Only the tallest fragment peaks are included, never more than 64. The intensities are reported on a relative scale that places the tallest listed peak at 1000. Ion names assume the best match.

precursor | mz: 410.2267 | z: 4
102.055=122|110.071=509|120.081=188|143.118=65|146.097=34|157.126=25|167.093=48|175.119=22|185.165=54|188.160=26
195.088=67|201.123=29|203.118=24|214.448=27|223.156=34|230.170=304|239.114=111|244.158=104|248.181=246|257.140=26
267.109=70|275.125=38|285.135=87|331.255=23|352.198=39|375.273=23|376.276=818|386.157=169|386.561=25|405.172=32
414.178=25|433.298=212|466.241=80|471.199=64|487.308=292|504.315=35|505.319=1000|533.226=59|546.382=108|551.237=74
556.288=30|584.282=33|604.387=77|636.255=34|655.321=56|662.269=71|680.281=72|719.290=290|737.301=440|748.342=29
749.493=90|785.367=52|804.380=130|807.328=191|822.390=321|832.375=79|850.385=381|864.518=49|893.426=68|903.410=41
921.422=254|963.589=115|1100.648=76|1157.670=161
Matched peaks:
- 102.055: a1
- 110.071: H immonium
- 120.081: F immonium
- 230.170: intact tag
- 239.114: a2
- 244.158: y2-H2O++
- 257.140: internal HF-CO
- 267.109: b2
- 275.125: internal HH
- 285.135: internal HF
- 376.276: y1
- 386.157: b3-H2O
- 414.178: internal HFE
- 471.199: internal HFEG
- 487.308: y2-H2O
- 505.319: y2
- 533.226: b4-H2O
- 551.237: b4
- 604.387: y3
- 662.269: b5-H2O
- 680.281: b5
- 719.290: b6-H2O
- 737.301: b6
- 822.390: a7
- 832.375: b7-H2O
- 850.385: b7
- 893.426: a8
- 903.410: b8-H2O
- 921.422: b8
Sequence: EHHFEGIALVEK(+229.16), probability 99%
PTMs: a TMT 6/10/11-plex tag on K12 | Elemental formula: C72[13C]4H117N18[15N]O21 | Calculated mass: 1636.8776 Da | Share of listed intensity explained: 73% | Neutral mass: 1636.878 Da

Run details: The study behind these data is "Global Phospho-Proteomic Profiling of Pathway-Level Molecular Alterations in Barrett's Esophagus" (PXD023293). Species sampled: Homo sapiens. Experimental condition: material: esophageal biopsy; multiplexed: Barrett's esophagus, paired adjacent normal and non-Barrett's control biopsies. Peptides were produced with trypsin as the protease. The instrument was Q Exactive HF-X. Fragments with a clear isotope pattern were recalculated as singly charged ions.